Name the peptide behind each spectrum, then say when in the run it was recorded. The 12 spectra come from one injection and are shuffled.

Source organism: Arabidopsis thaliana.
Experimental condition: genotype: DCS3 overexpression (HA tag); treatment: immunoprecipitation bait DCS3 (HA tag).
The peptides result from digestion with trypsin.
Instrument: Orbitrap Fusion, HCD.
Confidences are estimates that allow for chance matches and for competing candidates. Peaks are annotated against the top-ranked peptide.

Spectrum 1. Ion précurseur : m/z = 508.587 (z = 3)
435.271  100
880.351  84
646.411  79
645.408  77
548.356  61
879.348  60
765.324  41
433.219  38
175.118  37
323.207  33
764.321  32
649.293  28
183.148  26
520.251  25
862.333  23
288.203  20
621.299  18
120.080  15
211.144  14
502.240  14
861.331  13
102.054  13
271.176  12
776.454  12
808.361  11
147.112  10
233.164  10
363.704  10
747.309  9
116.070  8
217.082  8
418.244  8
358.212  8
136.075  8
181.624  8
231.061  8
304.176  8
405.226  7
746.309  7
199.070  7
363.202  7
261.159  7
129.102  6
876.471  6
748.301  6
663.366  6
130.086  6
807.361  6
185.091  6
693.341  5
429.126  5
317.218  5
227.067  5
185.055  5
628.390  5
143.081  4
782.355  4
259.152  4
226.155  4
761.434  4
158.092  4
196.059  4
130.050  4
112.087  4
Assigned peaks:
102.054 → immonium E
112.087 → immonium R-NH3
120.080 → immonium F
158.092 → y1-NH3
175.118 → y1
183.148 → PL-CO internal
199.070 → ES-H2O internal
211.144 → PL internal
217.082 → ES internal
231.061 → DD internal
233.164 → LF-CO internal
261.159 → LF internal
271.176 → y2-NH3
288.203 → y2
304.176 → b2
323.207 → y5²⁺
358.212 → PLF internal
405.226 → a3
418.244 → y3-NH3
433.219 → b3
435.271 → y3
502.240 → b4-H2O
520.251 → b4
548.356 → y4
621.299 → a5
645.408 → y5
649.293 → b5
746.309 → b6-H2O
764.321 → b6
861.331 → b7-H2O
879.348 → b7
Proposed peptide: RFESEDDPLFLR [confident]
RT: 69.3 min

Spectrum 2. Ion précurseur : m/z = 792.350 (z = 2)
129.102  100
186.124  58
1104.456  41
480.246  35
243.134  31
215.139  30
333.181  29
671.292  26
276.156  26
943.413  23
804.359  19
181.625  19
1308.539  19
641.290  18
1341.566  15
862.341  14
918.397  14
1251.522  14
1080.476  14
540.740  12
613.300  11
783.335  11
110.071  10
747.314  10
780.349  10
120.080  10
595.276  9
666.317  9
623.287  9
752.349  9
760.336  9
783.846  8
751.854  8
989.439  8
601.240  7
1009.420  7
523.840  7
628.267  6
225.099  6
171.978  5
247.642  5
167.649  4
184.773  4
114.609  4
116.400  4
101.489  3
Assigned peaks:
110.071 → immonium H
120.080 → immonium F
186.124 → GK internal
215.139 → a2
225.099 → SH internal
243.134 → b2
276.156 → y2
333.181 → y3
480.246 → y4
540.740 → y9²⁺
595.276 → y5
623.287 → b6-H2O
641.290 → b6
666.317 → y6
671.292 → y12²⁺
780.349 → y7
783.335 → precursor-H2O²⁺
783.846 → precursor-NH3²⁺
804.359 → b7
918.397 → b8
943.413 → y8
989.439 → b9
1080.476 → y9
1104.456 → b10
1251.522 → b11
1308.539 → b12
1341.566 → y12
Proposed peptide: LESSSHYNADFGKE [confident]
RT: 33.1 min

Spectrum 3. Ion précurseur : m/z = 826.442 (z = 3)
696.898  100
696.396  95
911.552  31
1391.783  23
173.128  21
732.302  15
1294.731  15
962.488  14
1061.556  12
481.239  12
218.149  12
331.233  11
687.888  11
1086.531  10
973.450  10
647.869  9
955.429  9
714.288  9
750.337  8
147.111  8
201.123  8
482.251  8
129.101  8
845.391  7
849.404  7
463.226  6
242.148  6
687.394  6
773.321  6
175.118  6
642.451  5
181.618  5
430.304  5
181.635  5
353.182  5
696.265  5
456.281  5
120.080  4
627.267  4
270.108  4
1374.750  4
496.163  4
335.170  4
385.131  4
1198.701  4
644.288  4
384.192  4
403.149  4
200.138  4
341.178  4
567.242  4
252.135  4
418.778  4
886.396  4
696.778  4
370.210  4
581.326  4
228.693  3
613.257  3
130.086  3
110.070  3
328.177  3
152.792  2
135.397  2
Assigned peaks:
129.101 → y1-H2O
130.086 → y1-NH3
147.111 → y1
173.128 → a2
200.138 → y2-H2O
201.123 → b2
218.149 → y2
242.148 → LQ internal
252.135 → PPG internal
270.108 → PGD internal
331.233 → y3
353.182 → PPGT internal
430.304 → y4
456.281 → y9²⁺
481.239 → PPGTQ internal
581.326 → PGDVLV internal
642.451 → y6
647.869 → y13²⁺
687.394 → y14-H2O²⁺
687.888 → y14-NH3²⁺
696.396 → y14²⁺
696.898 → y14²⁺ M+1
714.288 → b7-H2O
732.302 → b7
845.391 → b8
911.552 → y9
955.429 → b9-H2O
973.450 → b9
1086.531 → b10
1294.731 → y13
1374.750 → y14-NH3
1391.783 → y14
Proposed peptide: TVEGDTELQIPPGTQPGDVLVLAK [confident]
RT: 102.0 min

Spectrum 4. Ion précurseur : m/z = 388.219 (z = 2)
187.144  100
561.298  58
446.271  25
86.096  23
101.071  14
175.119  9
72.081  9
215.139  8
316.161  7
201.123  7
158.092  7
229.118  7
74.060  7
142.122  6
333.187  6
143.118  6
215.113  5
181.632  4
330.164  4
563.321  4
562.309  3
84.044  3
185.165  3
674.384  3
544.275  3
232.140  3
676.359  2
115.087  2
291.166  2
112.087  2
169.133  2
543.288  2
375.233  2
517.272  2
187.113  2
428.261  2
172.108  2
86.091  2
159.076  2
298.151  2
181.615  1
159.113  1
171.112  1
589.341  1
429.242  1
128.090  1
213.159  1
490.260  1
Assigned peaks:
74.060 → a1
86.096 → immonium L/I
112.087 → immonium R-NH3
158.092 → y1-NH3
159.076 → TG internal
175.119 → y1
187.144 → a2
201.123 → ID-CO internal
215.113 → y2-NH3
215.139 → b2
229.118 → ID internal
232.140 → y2
316.161 → y3-NH3
330.164 → b3
333.187 → y3
428.261 → y4-H2O
429.242 → y4-NH3
446.271 → y4
543.288 → y5-H2O
544.275 → y5-NH3
561.298 → y5
674.384 → y6
Proposed peptide: TIDLTGR [confident]
RT: 31.4 min

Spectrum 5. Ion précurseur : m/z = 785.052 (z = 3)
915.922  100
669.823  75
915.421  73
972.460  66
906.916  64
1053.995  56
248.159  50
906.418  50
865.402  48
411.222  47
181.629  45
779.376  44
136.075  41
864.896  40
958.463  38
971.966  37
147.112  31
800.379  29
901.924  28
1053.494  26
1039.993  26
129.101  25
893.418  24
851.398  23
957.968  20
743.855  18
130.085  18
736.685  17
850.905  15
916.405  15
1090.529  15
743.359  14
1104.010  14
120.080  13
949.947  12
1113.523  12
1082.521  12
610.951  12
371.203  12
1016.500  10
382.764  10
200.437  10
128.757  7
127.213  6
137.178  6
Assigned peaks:
120.080 → immonium F
129.101 → y1-H2O
130.085 → y1-NH3
136.075 → immonium Y
147.112 → y1
248.159 → y2
371.203 → b6²⁺
411.222 → y3
669.823 → b11²⁺
743.359 → b12²⁺
743.855 → b12²⁺ M+1
779.376 → precursor-NH3³⁺
800.379 → b13²⁺
864.896 → b14²⁺
865.402 → b14²⁺ M+1
906.418 → b15-H2O²⁺
906.916 → b15-NH3²⁺
915.421 → b15²⁺
915.922 → b15²⁺ M+1
971.966 → b16²⁺
972.460 → b16²⁺ M+1
1053.494 → b17²⁺
1053.995 → b17²⁺ M+1
1104.010 → b18²⁺
Proposed peptide: RLEADRFFTSDFNETIYTK [confident]
RT: 87.5 min

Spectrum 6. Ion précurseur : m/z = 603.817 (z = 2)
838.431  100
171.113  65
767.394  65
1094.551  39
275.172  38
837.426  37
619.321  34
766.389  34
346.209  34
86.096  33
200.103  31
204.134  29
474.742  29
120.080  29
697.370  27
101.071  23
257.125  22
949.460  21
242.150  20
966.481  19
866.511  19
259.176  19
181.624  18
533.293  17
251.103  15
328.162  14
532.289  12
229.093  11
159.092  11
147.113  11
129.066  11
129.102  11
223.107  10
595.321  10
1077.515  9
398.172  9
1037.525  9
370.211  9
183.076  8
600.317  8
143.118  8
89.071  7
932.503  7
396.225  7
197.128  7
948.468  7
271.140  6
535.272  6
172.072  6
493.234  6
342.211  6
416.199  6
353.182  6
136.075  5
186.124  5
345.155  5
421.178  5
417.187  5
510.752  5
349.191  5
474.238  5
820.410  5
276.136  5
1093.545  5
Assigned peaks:
86.096 → immonium L/I
101.071 → immonium Q
120.080 → immonium F
129.102 → y1-H2O
143.118 → a2
147.113 → y1
159.092 → immonium W
171.113 → b2
186.124 → y2-H2O
200.103 → AAG internal
204.134 → y2
242.150 → b3
257.125 → GAQ internal
271.140 → AQA internal
275.172 → y3
328.162 → GAQA internal
342.211 → a4
345.155 → SWA internal
346.209 → y4
353.182 → b4-NH3
370.211 → b4
474.238 → y9-H2O²⁺
532.289 → y5
619.321 → y6
766.389 → y7
837.426 → y8
1093.545 → y11
Proposed peptide: LGAQAFSWAAGK [confident]
RT: 70.0 min

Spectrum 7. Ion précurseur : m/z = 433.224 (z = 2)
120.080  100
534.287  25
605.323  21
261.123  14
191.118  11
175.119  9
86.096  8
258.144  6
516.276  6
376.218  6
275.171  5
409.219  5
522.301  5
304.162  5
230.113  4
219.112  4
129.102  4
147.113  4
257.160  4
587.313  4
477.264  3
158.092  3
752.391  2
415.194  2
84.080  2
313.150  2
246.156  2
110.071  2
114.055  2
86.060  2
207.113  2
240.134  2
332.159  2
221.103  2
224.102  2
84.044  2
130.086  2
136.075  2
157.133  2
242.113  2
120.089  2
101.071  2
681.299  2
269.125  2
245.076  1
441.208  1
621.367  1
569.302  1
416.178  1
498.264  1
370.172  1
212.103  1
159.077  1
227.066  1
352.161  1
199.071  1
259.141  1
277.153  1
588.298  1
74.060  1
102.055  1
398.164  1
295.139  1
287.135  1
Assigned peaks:
74.060 → immonium T
84.044 → immonium Q-NH3
84.080 → immonium K-NH3
86.060 → a1
101.071 → immonium Q
114.055 → b1
120.080 → immonium F
129.102 → y1-H2O
130.086 → y1-NH3
147.113 → y1
159.077 → GT internal
191.118 → FA-CO internal
212.103 → TQ-H2O internal
219.112 → FA internal
230.113 → TQ internal
257.160 → y2-H2O
258.144 → y2-NH3
261.123 → b2
275.171 → y2
304.162 → a3
332.159 → b3
376.218 → y3
477.264 → y4
516.276 → y5-H2O
534.287 → y5
587.313 → y6-H2O
588.298 → y6-NH3
605.323 → y6
752.391 → y7
Proposed peptide: [+42.0106]-AFAGTTQK [confident]
RT: 31.5 min

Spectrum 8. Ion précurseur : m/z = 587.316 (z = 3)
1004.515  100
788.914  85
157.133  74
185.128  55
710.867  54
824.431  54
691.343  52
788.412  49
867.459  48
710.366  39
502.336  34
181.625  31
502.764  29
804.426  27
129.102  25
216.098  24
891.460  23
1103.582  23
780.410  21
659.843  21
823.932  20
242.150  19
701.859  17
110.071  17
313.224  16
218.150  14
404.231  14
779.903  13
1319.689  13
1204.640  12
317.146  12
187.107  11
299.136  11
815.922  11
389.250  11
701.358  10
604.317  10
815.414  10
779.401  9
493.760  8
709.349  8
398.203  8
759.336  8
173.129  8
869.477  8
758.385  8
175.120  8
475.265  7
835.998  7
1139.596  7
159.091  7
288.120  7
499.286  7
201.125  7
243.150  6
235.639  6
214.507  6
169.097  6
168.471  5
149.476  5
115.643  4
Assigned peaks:
110.071 → immonium H
157.133 → a2
173.129 → VT-CO internal
175.120 → y1
185.128 → b2
201.125 → VT internal
216.098 → TN internal
242.150 → b3
299.136 → TNT-H2O internal
317.146 → TNT internal
389.250 → y3
493.760 → y8-H2O²⁺
502.336 → y4
502.764 → y8²⁺
659.843 → y11²⁺
701.358 → y12-H2O²⁺
701.859 → y12-NH3²⁺
710.366 → y12²⁺
710.867 → y12²⁺ M+1
779.401 → y14-H2O²⁺
779.903 → y14-NH3²⁺
780.410 → y14-NH3²⁺ M+1
788.412 → y14²⁺
788.914 → y14²⁺ M+1
815.414 → y15-NH3²⁺
815.922 → y15-NH3²⁺ M+1
823.932 → y15²⁺
867.459 → y7
1004.515 → y8
1103.582 → y9
1204.640 → y10
Proposed peptide: LAGVTNTVHSYDILTR [confident]
Probably co-isolated: VSAGLAENQSLSEAWAK, 3+, precursor 587.63. Ions: b2 187.107, y2 218.150, y3 404.231, y4 475.265, b6 499.286, y6 691.343, y7 804.426, y8 891.460
RT: 72.7 min

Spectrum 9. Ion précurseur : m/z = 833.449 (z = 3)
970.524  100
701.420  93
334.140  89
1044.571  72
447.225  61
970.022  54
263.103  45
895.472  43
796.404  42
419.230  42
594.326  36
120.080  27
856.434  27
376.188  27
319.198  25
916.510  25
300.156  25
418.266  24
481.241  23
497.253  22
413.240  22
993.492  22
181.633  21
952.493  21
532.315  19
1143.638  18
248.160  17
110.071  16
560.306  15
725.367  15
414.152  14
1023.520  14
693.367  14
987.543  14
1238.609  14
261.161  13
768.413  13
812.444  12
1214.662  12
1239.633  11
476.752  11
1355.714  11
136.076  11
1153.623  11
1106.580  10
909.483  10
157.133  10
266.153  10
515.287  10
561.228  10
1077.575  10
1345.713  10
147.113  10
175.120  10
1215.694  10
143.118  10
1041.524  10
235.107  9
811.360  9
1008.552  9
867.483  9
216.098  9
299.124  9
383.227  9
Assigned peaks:
120.080 → immonium F
147.113 → y1
216.098 → SQ internal
235.107 → a2
248.160 → y2
263.103 → b2
300.156 → DAI internal
319.198 → y3
334.140 → b3
383.227 → PSVV internal
413.240 → DAIL internal
418.266 → y4
419.230 → a4
447.225 → b4
481.241 → PPGTGA internal
532.315 → a5
560.306 → b5
701.420 → y7
812.444 → y8-NH3
916.510 → y9
970.022 → y21²⁺
970.524 → y10-NH3
987.543 → y10
1044.571 → y11
1143.638 → y12
1153.623 → b12
1345.713 → y14
1355.714 → b14
Proposed peptide: FDAILPPGTGAIMAVGASQPSVVATK [confident]
RT: 107.9 min

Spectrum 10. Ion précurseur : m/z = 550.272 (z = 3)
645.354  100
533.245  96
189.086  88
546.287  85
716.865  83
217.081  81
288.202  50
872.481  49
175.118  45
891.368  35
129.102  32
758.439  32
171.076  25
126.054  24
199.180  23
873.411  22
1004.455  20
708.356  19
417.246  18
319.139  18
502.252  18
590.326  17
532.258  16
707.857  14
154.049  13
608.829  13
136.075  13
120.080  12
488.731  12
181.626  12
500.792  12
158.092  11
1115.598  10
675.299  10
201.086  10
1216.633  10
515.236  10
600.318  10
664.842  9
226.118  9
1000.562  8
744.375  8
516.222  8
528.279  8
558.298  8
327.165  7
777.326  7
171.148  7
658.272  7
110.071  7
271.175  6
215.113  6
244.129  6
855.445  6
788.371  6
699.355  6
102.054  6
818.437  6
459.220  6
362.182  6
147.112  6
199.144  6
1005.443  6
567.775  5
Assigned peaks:
102.054 → immonium E
158.092 → y1-NH3
175.118 → y1
189.086 → a2
217.081 → b2
244.129 → DK internal
271.175 → y2-NH3
288.202 → y2
417.246 → y3
459.220 → TDKN internal
500.792 → y8²⁺
528.279 → y4-H2O
546.287 → y4
558.298 → y9²⁺
600.318 → y10-NH3²⁺
608.829 → y10²⁺
645.354 → y5
664.842 → y11-NH3²⁺
707.857 → y12-H2O²⁺
708.356 → y12-NH3²⁺
716.865 → y12²⁺
758.439 → y6
777.326 → b7
855.445 → y7-NH3
872.481 → y7
891.368 → b8
1004.455 → b9
1115.598 → y9
Proposed peptide: SESETDKNIVEELR [confident]
RT: 51.6 min

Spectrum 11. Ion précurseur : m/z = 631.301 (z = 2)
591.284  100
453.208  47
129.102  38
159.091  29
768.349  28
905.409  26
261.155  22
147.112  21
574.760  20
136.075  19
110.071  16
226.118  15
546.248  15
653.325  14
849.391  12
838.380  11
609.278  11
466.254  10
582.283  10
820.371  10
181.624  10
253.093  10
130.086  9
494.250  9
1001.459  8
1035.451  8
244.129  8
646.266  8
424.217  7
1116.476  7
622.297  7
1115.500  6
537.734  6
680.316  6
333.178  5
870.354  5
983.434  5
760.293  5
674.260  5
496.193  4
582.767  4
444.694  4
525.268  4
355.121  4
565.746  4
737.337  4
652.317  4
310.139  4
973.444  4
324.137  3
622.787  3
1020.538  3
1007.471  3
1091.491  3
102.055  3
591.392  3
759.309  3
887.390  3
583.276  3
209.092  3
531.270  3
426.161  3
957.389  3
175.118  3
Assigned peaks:
110.071 → immonium H
129.102 → y1-H2O
130.086 → y1-NH3
136.075 → immonium Y
147.112 → y1
159.091 → immonium W
244.129 → y2-NH3
253.093 → HD internal
261.155 → y2
424.217 → y3
444.694 → y8-NH3²⁺
453.208 → y8²⁺
466.254 → a4
494.250 → b4
496.193 → GWHD internal
525.268 → y4
537.734 → y9-NH3²⁺
546.248 → y9²⁺
565.746 → y10-H2O²⁺
574.760 → y10²⁺
582.283 → y5
609.278 → b5
622.297 → precursor-H2O²⁺
622.787 → precursor-NH3²⁺
652.317 → a6
653.325 → y6
680.316 → b6
737.337 → b7
768.349 → y7
820.371 → b8-H2O
838.380 → b8
887.390 → y8-H2O
905.409 → y8
983.434 → b9-H2O
1001.459 → b9
1091.491 → y9
1115.500 → b10
Proposed peptide: LGWHDAGTYNK [confident]
RT: 35.1 min

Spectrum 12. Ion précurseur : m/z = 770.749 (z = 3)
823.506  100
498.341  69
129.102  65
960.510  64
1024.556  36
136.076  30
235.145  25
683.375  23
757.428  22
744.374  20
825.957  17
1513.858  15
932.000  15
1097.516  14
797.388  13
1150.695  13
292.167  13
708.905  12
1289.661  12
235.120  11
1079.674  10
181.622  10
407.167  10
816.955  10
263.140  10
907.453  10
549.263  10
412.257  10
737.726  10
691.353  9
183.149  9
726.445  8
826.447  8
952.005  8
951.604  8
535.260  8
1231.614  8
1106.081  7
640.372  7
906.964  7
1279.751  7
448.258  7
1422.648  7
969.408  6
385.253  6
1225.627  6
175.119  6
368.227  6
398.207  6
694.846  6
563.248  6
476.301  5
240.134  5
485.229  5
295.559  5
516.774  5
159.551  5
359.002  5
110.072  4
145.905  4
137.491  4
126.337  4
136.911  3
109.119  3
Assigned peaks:
110.072 → immonium H
136.076 → immonium Y
175.119 → y1
235.120 → HP internal
235.145 → a2
263.140 → b2
292.167 → YK internal
368.227 → y3-NH3
385.253 → y3
398.207 → KGPD internal
407.167 → GPDH internal
412.257 → y7²⁺
448.258 → b4
476.301 → y8²⁺
498.341 → y4
640.372 → y11²⁺
683.375 → y18³⁺
691.353 → PHEAQK internal
708.905 → y12²⁺
726.445 → y6
737.726 → y19³⁺
744.374 → b13²⁺
757.428 → y13²⁺
797.388 → b7
816.955 → y14-H2O²⁺
823.506 → y7
825.957 → y14²⁺
906.964 → b16²⁺
932.000 → y16²⁺
951.604 → y8
952.005 → y17-NH3²⁺
960.510 → y17²⁺
1024.556 → y18²⁺
1079.674 → y9
1106.081 → y19²⁺
1150.695 → y10
1279.751 → y11
1513.858 → y13
Proposed peptide: VYKGPDHPHEAQKPLDLPIR [confident]
RT: 43.9 min